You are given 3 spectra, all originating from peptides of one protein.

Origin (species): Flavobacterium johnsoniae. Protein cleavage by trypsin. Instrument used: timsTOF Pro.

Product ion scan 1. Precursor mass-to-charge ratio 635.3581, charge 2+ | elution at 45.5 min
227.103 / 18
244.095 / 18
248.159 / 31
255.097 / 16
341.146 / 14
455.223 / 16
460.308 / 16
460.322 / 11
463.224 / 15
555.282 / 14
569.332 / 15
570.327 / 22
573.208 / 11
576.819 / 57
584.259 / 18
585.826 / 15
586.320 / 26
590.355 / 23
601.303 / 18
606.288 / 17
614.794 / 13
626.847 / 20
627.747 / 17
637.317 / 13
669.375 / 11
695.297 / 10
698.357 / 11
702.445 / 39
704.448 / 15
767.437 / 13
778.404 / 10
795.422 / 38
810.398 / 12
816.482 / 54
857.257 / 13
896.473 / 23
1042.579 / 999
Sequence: VQPENIELVTK (confident)
Matched peaks: [(248.159, "y2"), (460.308, "y4"), (702.445, "y6"), (816.482, "y7"), (1042.579, "y9"), (585.826, "y10++"), (810.398, "b7"), (576.819, "y10-H2O++"), (626.847, "precursor-NH3++"), (227.103, "int PE"), (244.095, "int EN"), (341.146, "int PEN")]

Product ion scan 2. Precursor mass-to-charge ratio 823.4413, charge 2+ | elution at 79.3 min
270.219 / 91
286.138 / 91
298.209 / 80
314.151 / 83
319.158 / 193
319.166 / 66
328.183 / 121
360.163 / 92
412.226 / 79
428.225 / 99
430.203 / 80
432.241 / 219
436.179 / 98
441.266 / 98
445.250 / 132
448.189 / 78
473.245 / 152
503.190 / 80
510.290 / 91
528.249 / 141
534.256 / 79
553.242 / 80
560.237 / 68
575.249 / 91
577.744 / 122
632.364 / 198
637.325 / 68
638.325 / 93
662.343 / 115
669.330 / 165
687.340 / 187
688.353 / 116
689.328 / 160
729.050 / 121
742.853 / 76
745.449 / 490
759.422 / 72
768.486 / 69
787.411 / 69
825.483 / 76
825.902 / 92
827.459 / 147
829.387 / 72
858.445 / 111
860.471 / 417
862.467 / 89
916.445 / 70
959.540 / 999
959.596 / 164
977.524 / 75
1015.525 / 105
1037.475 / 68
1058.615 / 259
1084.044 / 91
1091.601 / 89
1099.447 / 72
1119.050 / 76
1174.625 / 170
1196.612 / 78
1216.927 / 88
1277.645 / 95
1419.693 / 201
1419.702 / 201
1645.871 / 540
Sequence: LLDMDVVDISIIGDK (confident)
Matched peaks: [(319.158, "y3"), (432.241, "y4"), (632.364, "y6"), (745.449, "y7"), (860.471, "y8"), (959.540, "y9"), (1058.615, "y10"), (1419.702, "y13"), (473.245, "b4"), (687.340, "b6"), (669.330, "b6-H2O"), (1196.612, "b11-H2O"), (445.250, "a4"), (1645.871, "precursor"), (286.138, "int IGD")]

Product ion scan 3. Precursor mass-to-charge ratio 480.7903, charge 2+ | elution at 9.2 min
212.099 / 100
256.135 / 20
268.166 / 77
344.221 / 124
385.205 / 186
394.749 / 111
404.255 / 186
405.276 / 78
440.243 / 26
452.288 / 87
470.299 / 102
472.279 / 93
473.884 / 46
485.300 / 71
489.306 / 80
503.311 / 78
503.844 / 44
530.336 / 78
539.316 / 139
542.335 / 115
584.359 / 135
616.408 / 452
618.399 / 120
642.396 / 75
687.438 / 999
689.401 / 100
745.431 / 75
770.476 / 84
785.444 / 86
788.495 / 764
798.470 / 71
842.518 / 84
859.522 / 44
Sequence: TATAIVKEK (confident)
Matched peaks: [(404.255, "y3"), (503.311, "y4"), (616.408, "y5"), (687.438, "y6"), (344.221, "y6++"), (788.495, "y7"), (394.749, "y7++"), (859.522, "y8"), (485.300, "y4-H2O"), (770.476, "y7-H2O"), (440.243, "b5-H2O"), (539.316, "b6-H2O"), (472.279, "precursor-NH3++"), (470.299, "int IVKE")]

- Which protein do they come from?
  Phosphate acetyltransferase (SAMN05444388_10446, A0A1M5M4L0).

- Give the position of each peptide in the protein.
  VQPENIELVTK (177-187), LLDMDVVDISIIGDK (405-419), TATAIVKEK (591-599).

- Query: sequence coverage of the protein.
  The peptides cover 35 of the 697 residues, i.e. 5%.